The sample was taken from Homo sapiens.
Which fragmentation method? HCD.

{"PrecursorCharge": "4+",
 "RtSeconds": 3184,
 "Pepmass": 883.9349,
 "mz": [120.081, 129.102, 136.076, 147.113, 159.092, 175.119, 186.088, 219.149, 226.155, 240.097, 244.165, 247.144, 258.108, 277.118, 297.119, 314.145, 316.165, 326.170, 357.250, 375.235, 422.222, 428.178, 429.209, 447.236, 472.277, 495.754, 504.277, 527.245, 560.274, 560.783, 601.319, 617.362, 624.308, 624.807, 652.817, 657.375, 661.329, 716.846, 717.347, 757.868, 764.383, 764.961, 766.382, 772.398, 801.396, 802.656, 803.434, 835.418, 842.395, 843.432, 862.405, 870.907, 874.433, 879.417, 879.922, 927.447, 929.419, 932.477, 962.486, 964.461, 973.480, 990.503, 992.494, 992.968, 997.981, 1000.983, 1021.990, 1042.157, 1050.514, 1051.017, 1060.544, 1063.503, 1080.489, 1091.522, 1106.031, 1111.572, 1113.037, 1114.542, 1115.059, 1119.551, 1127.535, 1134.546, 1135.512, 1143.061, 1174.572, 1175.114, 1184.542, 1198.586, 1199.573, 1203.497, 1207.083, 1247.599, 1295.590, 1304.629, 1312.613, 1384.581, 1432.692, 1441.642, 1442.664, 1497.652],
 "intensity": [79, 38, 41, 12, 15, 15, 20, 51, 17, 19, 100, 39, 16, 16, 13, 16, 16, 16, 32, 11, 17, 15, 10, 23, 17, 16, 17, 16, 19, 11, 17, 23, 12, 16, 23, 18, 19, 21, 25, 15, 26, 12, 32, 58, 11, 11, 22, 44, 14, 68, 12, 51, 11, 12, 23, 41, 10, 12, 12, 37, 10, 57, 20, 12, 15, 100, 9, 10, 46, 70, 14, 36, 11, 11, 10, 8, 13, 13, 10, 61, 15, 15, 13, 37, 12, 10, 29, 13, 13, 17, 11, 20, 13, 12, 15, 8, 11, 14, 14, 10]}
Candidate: [+42.0106]-YKNPLDAFEQGQVFLGNKEQGYEAYEDLPK
Conf.: low, 55%
Close rivals: YK[+42.0106]NPLDAFEQGQVFLGNKEQGYEAYEDLPK, very low, 30%
Species: Homo sapiens
Neutral mass: 3531.710 Da
Ions assigned, assuming the first: [(244.165, "y(2)"), (1000.983, "y(17)++"), (120.081, "immonium F"), (1051.017, "y(18)++ isotope"), (870.907, "y(15)++"), (219.149, "VF-CO internal"), (1050.514, "y(18)++"), (835.418, "y(7)"), (927.447, "y(16)++"), (136.076, "immonium Y"), (247.144, "VF internal"), (129.102, "y(1)-H2O"), (1143.061, "y(20)++"), (964.461, "y(8)"), (357.250, "y(3)"), (1184.542, "y(10)"), (764.383, "y(6)"), (717.347, "b(12)++"), (186.088, "QG internal"), (240.097, "EQ-H2O internal"), (472.277, "y(4)"), (601.319, "y(5)"), (226.155, "y(2)-H2O"), (277.118, "FE internal"), (624.807, "b(10)++"), (316.165, "b(2)-H2O"), (258.108, "EQ internal"), (326.170, "PLD internal"), (314.145, "QGQ internal"), (757.868, "b(13)-H2O++"), (1312.613, "y(11)"), (1134.546, "y(20)-NH3++"), (1127.535, "y(9)"), (1441.642, "y(12)"), (842.395, "y(14)++"), (1114.542, "y(19)++"), (1198.586, "y(21)-NH3++"), (1295.590, "y(11)-NH3"), (147.113, "y(1)"), (879.417, "p-H2O++++"), (1207.083, "y(21)++"), (1106.031, "y(19)-NH3++"), (429.209, "GNKE internal"), (973.480, "b(8)-H2O")]